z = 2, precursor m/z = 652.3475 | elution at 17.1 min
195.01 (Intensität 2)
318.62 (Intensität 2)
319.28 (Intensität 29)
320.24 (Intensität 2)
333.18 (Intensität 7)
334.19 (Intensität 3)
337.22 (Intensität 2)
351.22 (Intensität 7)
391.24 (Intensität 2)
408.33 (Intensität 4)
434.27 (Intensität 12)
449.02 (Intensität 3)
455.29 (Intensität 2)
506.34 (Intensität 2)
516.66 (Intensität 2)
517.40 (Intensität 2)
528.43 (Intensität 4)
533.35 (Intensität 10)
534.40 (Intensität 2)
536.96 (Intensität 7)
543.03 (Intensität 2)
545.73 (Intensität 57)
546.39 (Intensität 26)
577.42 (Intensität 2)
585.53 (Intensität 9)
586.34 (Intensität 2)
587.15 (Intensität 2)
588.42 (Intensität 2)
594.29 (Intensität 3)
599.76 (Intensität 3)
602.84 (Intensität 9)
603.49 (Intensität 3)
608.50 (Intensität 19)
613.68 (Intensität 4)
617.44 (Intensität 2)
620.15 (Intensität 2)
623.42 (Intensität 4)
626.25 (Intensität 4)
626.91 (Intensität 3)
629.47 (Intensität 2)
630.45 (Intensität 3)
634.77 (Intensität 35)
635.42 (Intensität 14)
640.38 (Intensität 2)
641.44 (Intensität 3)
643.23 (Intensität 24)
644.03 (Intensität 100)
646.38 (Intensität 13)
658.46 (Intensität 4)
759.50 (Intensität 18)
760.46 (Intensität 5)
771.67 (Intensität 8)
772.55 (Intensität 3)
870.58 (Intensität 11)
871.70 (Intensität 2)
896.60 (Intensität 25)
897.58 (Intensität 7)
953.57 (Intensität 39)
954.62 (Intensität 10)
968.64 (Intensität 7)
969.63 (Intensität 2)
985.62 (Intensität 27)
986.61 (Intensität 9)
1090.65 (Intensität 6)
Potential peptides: {"VNHGHILVDGSR": "99%"}
PTMs: none
Calculated monoisotopic mass: 1302.6793 Da
Precursor error: +0.9 ppm
Share of listed intensity explained: 56%
Cleavages seen: 9 of 11
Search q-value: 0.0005
Residues whose order the peaks leave open: G10-R12
Assignments: 319.28 (y3), 434.27 (y4), 533.35 (y5), 646.38 (y6), 759.50 (y7), 896.60 (y8), 449.02 (y8++), 953.57 (y9), 1090.65 (y10), 545.73 (y10++), 602.84 (y11++), 351.22 (b3), 408.33 (b4), 658.46 (b6), 870.58 (b8), 985.62 (b9), 333.18 (b3-H2O), 391.24 (b4-NH3), 528.43 (b5-NH3), 640.38 (b6-H2O), 641.44 (b6-NH3), 968.64 (b9-NH3), 630.45 (a6), 643.23 (prec-H2O++), 534.40 (y5 isotope), 760.46 (y7 isotope), 871.70 (b8 isotope), 897.58 (y8 isotope), 954.62 (y9 isotope), 969.63 (b9-NH3 isotope), 986.61 (b9 isotope)

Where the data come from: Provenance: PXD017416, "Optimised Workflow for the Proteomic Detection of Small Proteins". This one is from Bacillus subtilis subsp. subtilis str. 168. Conditions of this sample: strain: 168 trp+; material: cells; extract: trypsin digest; method: LTQ Orbitrap Elite, CID. The enzyme used for digestion was trypsin. Fragment ions were generated by CID. Fragment masses are of low resolution, good to about 0.5 m/z.